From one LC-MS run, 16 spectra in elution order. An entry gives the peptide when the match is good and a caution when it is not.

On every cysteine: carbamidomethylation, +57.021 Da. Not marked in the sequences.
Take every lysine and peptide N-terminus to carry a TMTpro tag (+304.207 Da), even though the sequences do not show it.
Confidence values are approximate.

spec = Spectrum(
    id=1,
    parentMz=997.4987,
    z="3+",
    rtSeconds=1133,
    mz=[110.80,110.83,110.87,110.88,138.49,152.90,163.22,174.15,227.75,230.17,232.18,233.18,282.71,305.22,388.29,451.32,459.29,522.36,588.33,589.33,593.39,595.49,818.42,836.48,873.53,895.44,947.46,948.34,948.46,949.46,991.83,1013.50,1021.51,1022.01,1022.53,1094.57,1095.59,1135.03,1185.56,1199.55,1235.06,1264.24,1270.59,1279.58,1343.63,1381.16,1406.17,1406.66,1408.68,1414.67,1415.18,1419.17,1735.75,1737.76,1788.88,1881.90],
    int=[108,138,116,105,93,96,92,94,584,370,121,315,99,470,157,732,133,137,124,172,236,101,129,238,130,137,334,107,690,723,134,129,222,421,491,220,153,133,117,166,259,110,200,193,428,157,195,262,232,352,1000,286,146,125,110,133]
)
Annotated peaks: 451.32 y1 +K, 522.36 y2 +A, 593.39 y3 +A, 836.48 y6 +GGE, 1788.88 y14, 1021.51 y16++ +PR, 459.29 b2 +PG, 588.33 b3 +E, 818.42 b5 +TE, 947.46 b6 +E, 948.46 b14++, 305.22 whole tag, 589.33 b3 iso1, 1022.01 y16++ iso1
Best hit: PGETEEPRPPEQ[Deamidated]QDQEGGEAAK as its M+2 isotope (0.35); alternatively PGETEEPRPPEQQ[Deamidated]DQEGGEAAK as its M+2 isotope (0.30); alternatively PGETEEPRPPEQQDQ[Deamidated]EGGEAAK as its M+2 isotope (0.20)

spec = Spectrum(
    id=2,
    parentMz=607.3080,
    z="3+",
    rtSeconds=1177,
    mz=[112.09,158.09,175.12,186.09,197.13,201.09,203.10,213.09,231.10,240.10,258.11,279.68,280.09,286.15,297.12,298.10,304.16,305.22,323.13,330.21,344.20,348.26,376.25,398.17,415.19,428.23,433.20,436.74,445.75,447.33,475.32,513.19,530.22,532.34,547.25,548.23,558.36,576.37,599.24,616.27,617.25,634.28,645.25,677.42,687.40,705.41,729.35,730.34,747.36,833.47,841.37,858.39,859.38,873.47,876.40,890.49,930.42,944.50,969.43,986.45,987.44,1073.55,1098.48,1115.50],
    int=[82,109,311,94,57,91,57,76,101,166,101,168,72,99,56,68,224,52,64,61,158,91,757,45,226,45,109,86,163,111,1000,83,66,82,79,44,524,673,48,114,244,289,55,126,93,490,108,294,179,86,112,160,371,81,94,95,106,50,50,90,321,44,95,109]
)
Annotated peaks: none made
Best hit: no confident match

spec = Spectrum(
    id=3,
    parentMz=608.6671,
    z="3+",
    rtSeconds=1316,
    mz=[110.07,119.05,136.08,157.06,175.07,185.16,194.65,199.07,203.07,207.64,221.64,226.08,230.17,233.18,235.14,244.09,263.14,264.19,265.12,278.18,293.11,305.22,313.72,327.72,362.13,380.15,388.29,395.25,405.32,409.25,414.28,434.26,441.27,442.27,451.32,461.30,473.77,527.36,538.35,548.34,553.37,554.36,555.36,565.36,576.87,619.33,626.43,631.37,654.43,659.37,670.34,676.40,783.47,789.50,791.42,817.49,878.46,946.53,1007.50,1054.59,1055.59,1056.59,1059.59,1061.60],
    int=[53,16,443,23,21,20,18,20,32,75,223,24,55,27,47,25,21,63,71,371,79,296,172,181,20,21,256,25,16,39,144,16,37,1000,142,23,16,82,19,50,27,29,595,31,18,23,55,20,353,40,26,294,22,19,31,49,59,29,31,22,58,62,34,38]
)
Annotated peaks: 451.32 y1 +K, 565.36 y2 +N, 676.40 y3 +Q[Ammonia-loss], 791.42 y4 +D, 878.46 y5 +S, 1007.50 y6 +E, 442.27 b1 +H, 221.64 b1++, 555.36 b2 +L, 278.18 b2++, 654.43 b3 +V, 327.72 b3++, 817.49 b4 +Y, 409.25 b4++, 946.53 b5 +E, 473.77 b5++, 548.34 y2-NH3, 659.37 y3-NH3, 414.28 a1, 527.36 a2, 626.43 a3, 789.50 a4, 175.07 internal SD-CO, 203.07 internal SD, 226.08 internal Q[Ammonia-loss]N, 235.14 internal VY-CO, 263.14 internal VY, 265.12 internal YE-CO, 293.11 internal YE, 362.13 internal YES-H2O, 380.15 internal YES, 110.07 imm. H, 136.08 imm. Y, 305.22 whole tag
Best hit: HLVYESDQ[Ammonia-loss]NK (0.60); alternatively HLVYESDQN[Ammonia-loss]K (0.15); alternatively another sequence or form (0.25)

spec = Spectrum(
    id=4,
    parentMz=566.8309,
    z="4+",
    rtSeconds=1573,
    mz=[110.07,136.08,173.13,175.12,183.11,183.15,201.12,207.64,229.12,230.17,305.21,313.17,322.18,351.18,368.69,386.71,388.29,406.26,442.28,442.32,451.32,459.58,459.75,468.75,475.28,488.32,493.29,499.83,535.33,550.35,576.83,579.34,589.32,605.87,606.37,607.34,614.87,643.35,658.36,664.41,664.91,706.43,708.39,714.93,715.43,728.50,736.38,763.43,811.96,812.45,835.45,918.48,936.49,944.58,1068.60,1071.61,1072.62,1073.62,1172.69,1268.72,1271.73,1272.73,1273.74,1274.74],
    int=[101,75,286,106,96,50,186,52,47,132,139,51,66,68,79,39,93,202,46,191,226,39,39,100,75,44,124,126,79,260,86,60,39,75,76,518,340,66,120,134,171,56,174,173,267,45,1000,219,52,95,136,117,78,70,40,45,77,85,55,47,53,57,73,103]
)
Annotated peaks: 451.32 y1 +K, 442.32 y2++ +K, 499.83 y3++ +D, 550.35 y4++ +T, 614.87 y5++ +E, 664.41 y6++ +V, 714.93 y7++ +T, 406.26 b1 +T, 493.29 b2 +S, 607.34 b3 +N, 736.38 b4 +E, 835.45 b5 +V, 936.49 b6 +T, 605.87 y5-H2O++, 475.28 b2-H2O, 589.32 b3-H2O, 918.48 b6-H2O, 579.34 a3, 708.39 a4, 173.13 internal VT-CO, 183.11 internal VT-H2O, 201.12 internal VT, 229.12 internal EV, 305.21 whole tag, 606.37 y5-H2O++ iso1, 664.91 y6++ iso1, 715.43 y7++ iso1
Best hit: TSNEVTVETDKK as its M+1 isotope (0.99)
Chemical formula: C79[13C]21H170N18[15N]6O33 | Bond coverage: 11 of 11

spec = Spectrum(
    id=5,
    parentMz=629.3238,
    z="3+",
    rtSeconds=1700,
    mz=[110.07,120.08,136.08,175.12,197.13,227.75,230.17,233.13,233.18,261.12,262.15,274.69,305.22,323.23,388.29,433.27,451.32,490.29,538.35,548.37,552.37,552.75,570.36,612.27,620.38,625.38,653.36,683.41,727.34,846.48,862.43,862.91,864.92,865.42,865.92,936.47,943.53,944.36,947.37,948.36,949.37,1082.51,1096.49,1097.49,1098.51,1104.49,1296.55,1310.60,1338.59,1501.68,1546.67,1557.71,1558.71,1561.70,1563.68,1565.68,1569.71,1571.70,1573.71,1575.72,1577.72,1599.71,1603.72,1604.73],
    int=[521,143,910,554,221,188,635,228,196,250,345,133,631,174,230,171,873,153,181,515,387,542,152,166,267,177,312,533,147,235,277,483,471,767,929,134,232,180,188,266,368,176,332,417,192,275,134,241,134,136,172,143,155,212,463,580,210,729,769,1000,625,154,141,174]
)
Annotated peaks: 451.32 y1 +K, 548.37 y2 +P, 274.69 y2++, 433.27 b2 +GA, 490.29 b3 +G, 1104.49 b9, 1338.59 b11 +AY, 1310.60 a11, 136.08 imm. Y, 305.22 whole tag
Best hit: GAGSAMSTDAYPK plus a sodium ion in place of a proton (+21.982 Da), site not determined (0.35); alternatively another sequence or form (0.65)

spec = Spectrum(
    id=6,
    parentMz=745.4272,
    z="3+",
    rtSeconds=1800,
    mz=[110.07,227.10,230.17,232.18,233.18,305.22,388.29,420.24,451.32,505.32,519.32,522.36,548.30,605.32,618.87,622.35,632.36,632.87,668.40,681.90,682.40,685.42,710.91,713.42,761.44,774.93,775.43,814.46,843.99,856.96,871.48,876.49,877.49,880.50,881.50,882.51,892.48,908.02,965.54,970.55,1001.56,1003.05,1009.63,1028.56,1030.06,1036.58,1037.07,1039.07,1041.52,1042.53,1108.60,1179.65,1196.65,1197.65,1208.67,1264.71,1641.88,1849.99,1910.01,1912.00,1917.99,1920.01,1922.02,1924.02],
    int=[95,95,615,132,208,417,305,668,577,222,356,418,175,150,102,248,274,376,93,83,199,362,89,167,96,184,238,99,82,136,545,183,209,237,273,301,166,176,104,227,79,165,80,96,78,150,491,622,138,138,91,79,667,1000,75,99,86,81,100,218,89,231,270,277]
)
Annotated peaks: 451.32 y1 +K, 522.36 y2 +A, 685.42 y3 +Y, 814.46 y4 +E, 871.48 y5 +G, 970.55 y6 +V, 1196.65 y8 +PE, 420.24 b1 +D, 548.30 b2 +Q, 605.32 b3 +G, 519.32 b4++ +K, 632.36 b6++ +PE, 681.90 b7++ +V, 774.93 b9++ +GE, 305.22 whole tag, 632.87 b6++ iso1, 682.40 b7++ iso1, 775.43 b9++ iso1, 1197.65 y8 iso1
Best hit: DQGKPEVGEYAK as its M+1 isotope (0.99)
Chemical formula: C81[13C]21H164N18[15N]6O30 | Bond coverage: 10 of 11

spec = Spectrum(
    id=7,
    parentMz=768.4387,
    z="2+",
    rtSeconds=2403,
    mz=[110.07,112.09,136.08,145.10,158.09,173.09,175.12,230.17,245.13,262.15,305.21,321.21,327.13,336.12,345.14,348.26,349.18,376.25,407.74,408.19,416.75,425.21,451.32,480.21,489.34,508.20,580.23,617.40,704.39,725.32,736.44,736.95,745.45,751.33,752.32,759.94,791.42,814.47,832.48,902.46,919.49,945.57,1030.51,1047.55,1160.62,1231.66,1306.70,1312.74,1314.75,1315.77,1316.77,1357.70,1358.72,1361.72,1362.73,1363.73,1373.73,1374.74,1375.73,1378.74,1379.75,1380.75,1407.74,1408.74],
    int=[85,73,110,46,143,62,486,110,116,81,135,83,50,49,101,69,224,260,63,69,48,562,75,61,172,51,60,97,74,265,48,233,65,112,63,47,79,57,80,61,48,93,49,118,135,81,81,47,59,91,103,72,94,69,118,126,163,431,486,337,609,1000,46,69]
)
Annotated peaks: 175.12 y1 +R, 262.15 y2 +S, 349.18 y3 +S, 704.39 y6 +LLE, 791.42 y7 +S, 919.49 y8 +Q, 1047.55 y9 +Q, 1160.62 y10 +I, 376.25 b1 +A, 489.34 b2 +I, 617.40 b3 +Q, 745.45 b4 +Q, 832.48 b5 +S, 945.57 b6 +L, 158.09 y1-NH3, 245.13 y2-NH3, 902.46 y8-NH3, 1030.51 y9-NH3, 814.47 b5-H2O, 348.26 a1, 759.94 precursor-NH3++, 112.09 imm. R-NH3, 305.21 whole tag
Best hit: AIQQSLLESSR (0.99)
Chemical formula: C59[13C]7H115N17[15N]2O22 | Bond coverage: 9 of 10

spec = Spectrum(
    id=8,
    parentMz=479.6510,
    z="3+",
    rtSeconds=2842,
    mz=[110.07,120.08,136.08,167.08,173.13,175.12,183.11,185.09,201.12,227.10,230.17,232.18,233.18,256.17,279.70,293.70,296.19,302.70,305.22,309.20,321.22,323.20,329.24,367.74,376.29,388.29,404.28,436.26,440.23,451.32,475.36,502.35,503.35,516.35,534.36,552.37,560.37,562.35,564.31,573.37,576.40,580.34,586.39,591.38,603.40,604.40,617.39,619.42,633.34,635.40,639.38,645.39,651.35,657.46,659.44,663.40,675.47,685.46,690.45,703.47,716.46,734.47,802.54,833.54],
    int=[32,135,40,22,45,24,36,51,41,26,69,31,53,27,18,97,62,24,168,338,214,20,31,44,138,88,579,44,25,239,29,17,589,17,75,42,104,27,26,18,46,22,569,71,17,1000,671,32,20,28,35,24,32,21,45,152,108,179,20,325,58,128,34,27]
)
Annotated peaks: 451.32 y1 +K, 534.36 y2 +T[Dehydrated], 635.40 y3 +T, 734.47 y4 +V, 367.74 y4++, 833.54 y5 +V, 404.28 b1 +V, 503.35 b2 +V, 604.40 b3 +T, 703.47 b4 +V, 802.54 b5 +V, 516.35 y2-H2O, 617.39 y3-H2O, 309.20 y3-H2O++, 716.46 y4-H2O, 586.39 b3-H2O, 685.46 b4-H2O, 376.29 a1, 475.36 a2, 576.40 a3, 675.47 a4, 167.08 internal TT[Dehydrated]-H2O, 173.13 internal VT-CO, 183.11 internal VT-H2O, 185.09 internal TT[Dehydrated], 201.12 internal VT, 305.22 whole tag
Best hit: VVTVVTT[Dehydrated]K (0.45); alternatively VVTVVT[Dehydrated]TK (0.45)

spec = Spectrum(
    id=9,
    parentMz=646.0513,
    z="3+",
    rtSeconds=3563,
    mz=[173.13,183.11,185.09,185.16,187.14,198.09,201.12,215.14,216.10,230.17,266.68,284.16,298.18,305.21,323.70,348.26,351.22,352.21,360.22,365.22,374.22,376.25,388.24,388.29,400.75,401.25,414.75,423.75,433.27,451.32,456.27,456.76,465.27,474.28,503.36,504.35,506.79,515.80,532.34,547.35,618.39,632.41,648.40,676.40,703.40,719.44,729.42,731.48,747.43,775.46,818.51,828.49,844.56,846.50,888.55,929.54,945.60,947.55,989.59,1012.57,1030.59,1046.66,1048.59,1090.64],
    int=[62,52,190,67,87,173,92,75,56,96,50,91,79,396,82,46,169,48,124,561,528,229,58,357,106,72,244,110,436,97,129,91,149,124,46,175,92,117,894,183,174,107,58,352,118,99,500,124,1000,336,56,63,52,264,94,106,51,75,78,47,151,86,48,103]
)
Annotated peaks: 451.32 y1 +K, 676.40 y3 +E[Dehydrated]N, 775.46 y4 +V, 388.24 y4++, 888.55 y5 +L, 989.59 y6 +T, 1090.64 y7 +T, 376.25 b1 +A, 433.27 b2 +G, 532.34 b3 +V, 747.43 b5 +NT, 846.50 b6 +V, 947.55 b7 +T, 1048.59 b8 +T, 547.35 y2-H2O, 729.42 b5-H2O, 828.49 b6-H2O, 929.54 b7-H2O, 1030.59 b8-H2O, 348.26 a1, 504.35 a3, 719.44 a5, 818.51 a6, 173.13 internal TV-CO, 183.11 internal TV-H2O, 187.14 internal TL-CO, 198.09 internal NT-H2O, 201.12 internal TV, 215.14 internal TL, 216.10 internal NT, 305.21 whole tag
Best hit: AGVNTVTTLVE[Dehydrated]NK (0.45); alternatively another sequence or form (0.55)

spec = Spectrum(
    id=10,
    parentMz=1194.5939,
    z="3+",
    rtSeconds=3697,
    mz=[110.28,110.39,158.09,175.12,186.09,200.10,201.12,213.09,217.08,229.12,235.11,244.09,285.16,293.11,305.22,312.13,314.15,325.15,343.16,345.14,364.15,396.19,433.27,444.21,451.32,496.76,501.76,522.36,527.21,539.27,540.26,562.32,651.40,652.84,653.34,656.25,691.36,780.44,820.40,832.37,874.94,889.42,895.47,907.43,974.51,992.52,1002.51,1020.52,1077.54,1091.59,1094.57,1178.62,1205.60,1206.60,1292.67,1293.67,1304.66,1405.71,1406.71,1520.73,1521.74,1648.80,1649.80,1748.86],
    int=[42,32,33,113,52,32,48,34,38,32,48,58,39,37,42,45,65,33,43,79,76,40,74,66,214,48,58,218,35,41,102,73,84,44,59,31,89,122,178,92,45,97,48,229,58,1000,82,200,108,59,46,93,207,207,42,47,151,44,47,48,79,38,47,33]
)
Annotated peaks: 451.32 y1 +K, 522.36 y2 +A, 651.40 y3 +E, 780.44 y4 +E, 895.47 y5 +D, 992.52 y6 +P, 496.76 y6++, 1091.59 y7 +V, 1178.62 y8 +S, 1292.67 y9 +N, 433.27 b1 +Q, 562.32 b2 +E, 691.36 b3 +E, 820.40 b4 +E, 907.43 b5 +S, 1020.52 b6 +L, 1077.54 b7 +G, 1205.60 b8 +Q, 1304.66 b9 +V, 1405.71 b10 +T, 1520.73 b11 +D, 1748.86 b13 +Q[Deamidated]V, 974.51 y6-H2O, 889.42 b5-H2O, 1002.51 b6-H2O, 158.09 internal GQ-CO, 186.09 internal GQ, 200.10 internal AQ, 201.12 internal SL, 213.09 internal PD, 217.08 internal ES, 229.12 internal Q[Deamidated]V, 285.16 internal GQV, 314.15 internal NAQ, 325.15 internal EVN-H2O, 343.16 internal EVN, 444.21 internal QVTD, 305.22 whole tag, 1206.60 b8 iso1, 1293.67 y9 iso1, 1406.71 b10 iso1, 1521.74 b11 iso1
Best hit: QEEESLGQVTDQ[Deamidated]VEVNAQNSVPDEEAK (0.35); alternatively QEEESLGQVTDQVEVN[Deamidated]AQNSVPDEEAK (0.30); alternatively QEEESLGQVTDQVEVNAQNSVPDEEAK as its M+1 isotope (0.15); alternatively QEEESLGQVTDQVEVNAQN[Deamidated]SVPDEEAK (0.10)

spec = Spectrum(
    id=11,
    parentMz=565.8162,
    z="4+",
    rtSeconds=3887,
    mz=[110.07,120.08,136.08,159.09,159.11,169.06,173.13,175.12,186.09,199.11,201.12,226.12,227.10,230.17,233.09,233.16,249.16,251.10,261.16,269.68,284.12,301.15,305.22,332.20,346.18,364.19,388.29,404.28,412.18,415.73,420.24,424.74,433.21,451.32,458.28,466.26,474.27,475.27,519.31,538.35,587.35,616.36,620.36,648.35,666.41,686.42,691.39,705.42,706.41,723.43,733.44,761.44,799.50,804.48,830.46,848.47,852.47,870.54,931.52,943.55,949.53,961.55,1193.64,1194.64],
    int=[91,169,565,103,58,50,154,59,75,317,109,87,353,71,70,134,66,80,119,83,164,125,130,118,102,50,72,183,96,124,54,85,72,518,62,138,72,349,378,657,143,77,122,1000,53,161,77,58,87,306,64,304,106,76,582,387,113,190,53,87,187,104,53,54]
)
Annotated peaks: 451.32 y1 +K, 538.35 y2 +S, 269.68 y2++, 666.41 y3 +Q, 723.43 y4 +G, 852.47 y5 +E, 949.53 y6 +P, 475.27 y6++, 404.28 b1 +V, 519.31 b2 +D, 648.35 b3 +E, 761.44 b4 +L, 848.47 b5 +S, 961.55 b6 +L, 705.42 y4-H2O, 706.41 y4-NH3, 931.52 y6-H2O, 466.26 y6-H2O++, 830.46 b5-H2O, 943.55 b6-H2O, 1193.64 b8-H2O, 620.36 a3, 733.44 a4, 173.13 internal LS-CO, 186.09 internal GQ, 199.11 internal PE-CO, 201.12 internal LS, 227.10 internal PE, 233.09 internal YS-H2O, 251.10 internal YS, 284.12 internal PEG, 346.18 internal SLY-H2O, 364.19 internal SLY, 412.18 internal PEGQ, 136.08 imm. Y, 305.22 whole tag, 1194.64 b8-H2O iso1
Best hit: VDELSLYSVPEGQSK as its M+1 isotope (0.99)
Chemical formula: C88[13C]14H165N19[15N]4O33 | Bond coverage: 12 of 14

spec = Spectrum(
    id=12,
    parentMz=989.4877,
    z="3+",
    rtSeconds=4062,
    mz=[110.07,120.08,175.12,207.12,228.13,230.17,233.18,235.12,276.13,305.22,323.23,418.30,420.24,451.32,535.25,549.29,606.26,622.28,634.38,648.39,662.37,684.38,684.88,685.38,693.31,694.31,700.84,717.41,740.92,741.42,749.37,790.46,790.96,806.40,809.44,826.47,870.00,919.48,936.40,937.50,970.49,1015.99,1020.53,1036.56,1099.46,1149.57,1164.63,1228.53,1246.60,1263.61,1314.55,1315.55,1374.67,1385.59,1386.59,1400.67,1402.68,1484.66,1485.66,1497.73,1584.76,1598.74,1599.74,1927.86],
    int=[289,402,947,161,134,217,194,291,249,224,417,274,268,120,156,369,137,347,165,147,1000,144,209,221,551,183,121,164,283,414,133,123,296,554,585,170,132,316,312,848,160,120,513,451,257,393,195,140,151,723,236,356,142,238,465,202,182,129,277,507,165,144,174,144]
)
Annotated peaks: 175.12 y1 +R, 535.25 y5, 622.28 y6 +S, 693.31 y7 +A, 806.40 y8 +L, 919.48 y9 +I, 1020.53 y10 +T, 1149.57 y11 +E, 1263.61 y12 +N, 1400.67 y13 +H, 700.84 y13++, 1497.73 y14 +P, 749.37 y14++, 1584.76 y15 +S, 420.24 b1 +D, 549.29 b2 +E, 662.37 b3 +I, 809.44 b4 +F, 937.50 b5 +Q, 1036.56 b6 +V, 1164.63 b7 +Q, 1246.60 y12-NH3, 1015.99 b14-NH3++, 634.38 a3, 207.12 internal PH-CO, 228.13 internal QV, 235.12 internal PH, 276.13 internal FQ, 110.07 imm. H, 120.08 imm. F, 305.22 whole tag
Best hit: DEIFQVQW[Dioxidation]SPHNETILASSGTDR (0.90)
Chemical formula: C122[13C]7H197N33[15N]2O45 | Bond coverage: 19 of 22

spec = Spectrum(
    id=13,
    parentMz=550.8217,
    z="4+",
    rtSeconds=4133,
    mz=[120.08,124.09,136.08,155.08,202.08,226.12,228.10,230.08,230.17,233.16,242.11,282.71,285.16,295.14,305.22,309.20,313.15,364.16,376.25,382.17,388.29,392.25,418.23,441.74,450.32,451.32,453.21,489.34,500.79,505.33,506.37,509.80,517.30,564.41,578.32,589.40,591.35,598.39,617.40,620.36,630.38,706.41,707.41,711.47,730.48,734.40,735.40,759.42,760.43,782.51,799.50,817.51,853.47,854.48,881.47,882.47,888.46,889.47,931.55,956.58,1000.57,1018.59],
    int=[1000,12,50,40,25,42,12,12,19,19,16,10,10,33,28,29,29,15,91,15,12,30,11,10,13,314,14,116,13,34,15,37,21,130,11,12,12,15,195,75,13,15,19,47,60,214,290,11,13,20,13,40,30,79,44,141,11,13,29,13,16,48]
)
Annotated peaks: 451.32 y1 +K, 564.41 y2 +L, 282.71 y2++, 711.47 y3 +F, 782.51 y4 +A, 956.58 y6 +SS, 591.35 y9++ +PGA, 735.40 y12++ +SNS, 376.25 b1 +A, 489.34 b2 +L, 617.40 b3 +Q, 730.48 b4 +L, 817.51 b5 +S, 931.55 b6 +N, 1018.59 b7 +S, 799.50 b5-H2O, 1000.57 b7-H2O, 589.40 a3, 155.08 internal PG, 202.08 internal SN, 226.12 internal PGA, 242.11 internal SPG, 313.15 internal SPGA, 120.08 imm. F, 305.22 whole tag
Best hit: ALQLSNSPGASSAFLK as its M+1 isotope (0.99)
Chemical formula: C86[13C]14H165N21[15N]4O29 | Bond coverage: 12 of 15

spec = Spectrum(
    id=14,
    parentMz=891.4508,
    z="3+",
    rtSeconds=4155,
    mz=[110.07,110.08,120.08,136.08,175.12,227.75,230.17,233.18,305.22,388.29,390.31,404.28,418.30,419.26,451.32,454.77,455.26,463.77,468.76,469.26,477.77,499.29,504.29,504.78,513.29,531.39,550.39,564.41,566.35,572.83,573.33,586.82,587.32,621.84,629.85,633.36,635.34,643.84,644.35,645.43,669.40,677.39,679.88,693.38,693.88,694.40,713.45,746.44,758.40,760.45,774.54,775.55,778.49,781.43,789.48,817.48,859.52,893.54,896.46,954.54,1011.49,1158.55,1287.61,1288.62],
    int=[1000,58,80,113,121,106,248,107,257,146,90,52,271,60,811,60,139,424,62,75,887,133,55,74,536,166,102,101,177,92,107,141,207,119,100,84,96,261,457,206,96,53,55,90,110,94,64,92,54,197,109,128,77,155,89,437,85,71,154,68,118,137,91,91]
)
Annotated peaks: 451.32 y1 +K, 566.35 y2 +D, 781.43 y4 +SQ, 896.46 y5 +D, 1011.49 y6 +D, 1287.61 y8 +EF, 418.30 b1 +I, 531.39 b2 +L, 645.43 b3 +N, 760.45 b4 +N[Deamidated], 817.48 b5 +G, 954.54 b6 +H, 477.77 b6++, 513.29 b7++ +A, 586.82 b8++ +F, 643.84 b9++ +N, 693.38 b10++ +V, 468.76 b6-H2O++, 504.29 b7-H2O++, 504.78 b7-NH3++, 635.34 b9-NH3++, 390.31 a1, 789.48 a5, 110.07 imm. H, 120.08 imm. F, 305.22 whole tag, 693.88 b10++ iso1, 1288.62 y8 iso1
Best hit: ILNN[Deamidated]GHAFNVEFDDSQDK (0.99)
Chemical formula: C105[13C]14H180N26[15N]4O39 | Bond coverage: 15 of 17

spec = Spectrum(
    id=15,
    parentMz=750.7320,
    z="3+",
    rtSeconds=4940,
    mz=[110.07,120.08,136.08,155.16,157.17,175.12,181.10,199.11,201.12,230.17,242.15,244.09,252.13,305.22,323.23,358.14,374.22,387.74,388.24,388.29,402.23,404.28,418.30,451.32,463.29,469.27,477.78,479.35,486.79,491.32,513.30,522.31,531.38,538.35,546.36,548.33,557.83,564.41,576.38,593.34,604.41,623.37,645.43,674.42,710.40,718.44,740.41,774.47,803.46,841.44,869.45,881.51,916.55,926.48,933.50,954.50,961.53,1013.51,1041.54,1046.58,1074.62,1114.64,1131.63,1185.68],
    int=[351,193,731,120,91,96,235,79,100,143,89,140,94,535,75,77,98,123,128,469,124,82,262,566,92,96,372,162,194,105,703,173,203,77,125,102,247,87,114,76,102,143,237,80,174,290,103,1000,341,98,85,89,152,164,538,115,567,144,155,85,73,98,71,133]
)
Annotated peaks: 451.32 y1 +K, 623.37 y3 +GD, 710.40 y4 +S, 841.44 y5 +M, 418.30 b1 +L, 546.36 b2 +Q, 674.42 b3 +Q, 803.46 b4 +E, 916.55 b5 +L, 548.33 y2-H2O, 305.22 whole tag
Best hit: LQQELMTLM[Oxidation]MSGDK as its M+1 isotope (0.60); alternatively LQQELM[Oxidation]TLMMSGDK as its M+1 isotope (0.40)

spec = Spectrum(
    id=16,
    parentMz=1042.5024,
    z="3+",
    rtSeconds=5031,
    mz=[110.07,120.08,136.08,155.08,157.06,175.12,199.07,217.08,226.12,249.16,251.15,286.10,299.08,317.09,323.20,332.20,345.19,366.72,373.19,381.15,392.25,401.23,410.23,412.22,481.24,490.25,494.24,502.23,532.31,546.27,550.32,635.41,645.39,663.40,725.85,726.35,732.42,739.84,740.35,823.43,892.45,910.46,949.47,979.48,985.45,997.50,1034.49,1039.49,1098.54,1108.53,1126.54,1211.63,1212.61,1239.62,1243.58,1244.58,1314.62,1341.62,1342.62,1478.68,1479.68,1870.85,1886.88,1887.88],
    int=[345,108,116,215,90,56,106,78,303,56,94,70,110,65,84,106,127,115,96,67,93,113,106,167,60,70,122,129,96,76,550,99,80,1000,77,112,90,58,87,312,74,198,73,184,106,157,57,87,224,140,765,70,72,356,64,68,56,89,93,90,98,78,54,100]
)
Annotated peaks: 546.27 y4, 1039.49 y8, 1243.58 y10 +GF, 1314.62 y11 +A, 1886.88 y17, 1108.53 y20++ +SEL, 392.25 b1 +S, 550.32 b3 +GT, 663.40 b4 +I, 823.43 b5 +C, 910.46 b6 +S, 997.50 b7 +S, 1126.54 b8 +E, 1239.62 b9 +L, 532.31 b3-H2O, 645.39 b4-H2O, 892.45 b6-H2O, 979.48 b7-H2O, 635.41 a4, 1098.54 a8, 1211.63 a9, 155.08 internal PG, 199.07 internal SE-H2O, 217.08 internal SE, 226.12 internal PGA, 251.15 internal HL, 373.19 internal PGAF, 381.15 internal NEH, 494.24 internal HLNE, 502.23 internal PGAFE, 110.07 imm. H, 120.08 imm. F, 136.08 imm. Y, 1244.58 y10 iso1, 1887.88 y17 iso1
Best hit: SGTICSSELPGAFEAAGFHLNEHLYN (0.90)
Chemical formula: C132[13C]7H206N34[15N]2O44S | Bond coverage: 12 of 25

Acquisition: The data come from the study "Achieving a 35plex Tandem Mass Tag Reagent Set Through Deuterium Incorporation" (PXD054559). Species of origin: Homo sapiens. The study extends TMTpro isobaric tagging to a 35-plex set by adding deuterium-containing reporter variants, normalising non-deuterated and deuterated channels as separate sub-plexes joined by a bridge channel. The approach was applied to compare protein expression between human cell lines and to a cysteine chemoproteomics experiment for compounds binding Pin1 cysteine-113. Conditions of this sample: material: cells. Peptides were produced with trypsin as the protease. Fragmentation | HCD.